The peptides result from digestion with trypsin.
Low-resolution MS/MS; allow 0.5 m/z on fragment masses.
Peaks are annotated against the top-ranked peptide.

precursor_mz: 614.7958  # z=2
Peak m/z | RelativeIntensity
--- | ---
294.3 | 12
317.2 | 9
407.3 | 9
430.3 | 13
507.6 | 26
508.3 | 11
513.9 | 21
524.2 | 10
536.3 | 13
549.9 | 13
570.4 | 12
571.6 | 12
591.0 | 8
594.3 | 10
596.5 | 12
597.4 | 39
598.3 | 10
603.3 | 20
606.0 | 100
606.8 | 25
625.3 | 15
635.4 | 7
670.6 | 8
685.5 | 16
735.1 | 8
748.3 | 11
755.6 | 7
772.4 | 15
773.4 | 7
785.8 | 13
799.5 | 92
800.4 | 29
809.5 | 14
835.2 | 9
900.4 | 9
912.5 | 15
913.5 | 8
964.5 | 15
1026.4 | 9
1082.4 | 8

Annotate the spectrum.
mz,ion
294.3,y2
407.3,y3
570.4,y4
685.5,y5
799.5,y6
912.5,y7
513.9,y8^2+
317.2,b3
430.3,b4
1082.4,b9
606.0,precursor-H2O^2+
800.4,y6 13C
913.5,y7 13C

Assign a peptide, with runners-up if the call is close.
{"DSNLNDYLFK": "very strong"}

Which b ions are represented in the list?
b3, b4 and b9.